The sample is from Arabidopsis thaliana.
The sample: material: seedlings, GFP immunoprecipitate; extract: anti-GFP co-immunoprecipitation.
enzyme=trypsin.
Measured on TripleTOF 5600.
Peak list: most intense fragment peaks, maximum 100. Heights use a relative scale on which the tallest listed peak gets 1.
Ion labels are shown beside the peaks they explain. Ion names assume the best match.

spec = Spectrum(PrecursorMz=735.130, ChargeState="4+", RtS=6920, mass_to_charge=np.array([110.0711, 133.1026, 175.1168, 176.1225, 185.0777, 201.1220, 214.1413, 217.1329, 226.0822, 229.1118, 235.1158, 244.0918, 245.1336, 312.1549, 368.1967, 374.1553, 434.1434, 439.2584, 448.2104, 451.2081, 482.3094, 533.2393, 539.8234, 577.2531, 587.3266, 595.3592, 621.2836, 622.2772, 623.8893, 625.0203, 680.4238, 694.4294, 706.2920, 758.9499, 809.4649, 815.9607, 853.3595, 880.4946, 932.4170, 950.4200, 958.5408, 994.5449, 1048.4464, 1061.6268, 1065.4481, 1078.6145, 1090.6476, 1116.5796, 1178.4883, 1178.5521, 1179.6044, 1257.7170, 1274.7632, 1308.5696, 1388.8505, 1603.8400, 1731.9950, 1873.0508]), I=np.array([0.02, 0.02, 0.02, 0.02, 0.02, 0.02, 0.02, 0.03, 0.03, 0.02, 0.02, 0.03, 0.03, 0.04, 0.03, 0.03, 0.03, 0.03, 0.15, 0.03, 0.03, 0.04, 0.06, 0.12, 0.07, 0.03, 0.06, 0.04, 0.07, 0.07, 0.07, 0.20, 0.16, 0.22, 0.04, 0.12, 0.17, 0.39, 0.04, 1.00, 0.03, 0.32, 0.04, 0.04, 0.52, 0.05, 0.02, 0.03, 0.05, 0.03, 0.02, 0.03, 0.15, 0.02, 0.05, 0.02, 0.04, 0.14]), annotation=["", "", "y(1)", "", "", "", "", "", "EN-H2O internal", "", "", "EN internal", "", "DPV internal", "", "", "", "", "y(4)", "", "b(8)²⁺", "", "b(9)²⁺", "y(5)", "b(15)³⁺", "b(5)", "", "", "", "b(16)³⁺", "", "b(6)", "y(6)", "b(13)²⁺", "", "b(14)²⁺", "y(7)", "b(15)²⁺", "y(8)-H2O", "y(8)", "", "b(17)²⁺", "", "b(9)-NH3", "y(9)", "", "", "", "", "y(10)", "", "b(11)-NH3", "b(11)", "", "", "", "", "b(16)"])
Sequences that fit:
#1 RLPVEVIRDPVIENEIDPFEEGTDR 99%
Formula: C128H205N35O44 | Monoisotopic mass: 2936.4880 Da | Share of listed intensity explained: 81% | Precursor neutral mass: 2936.491 Da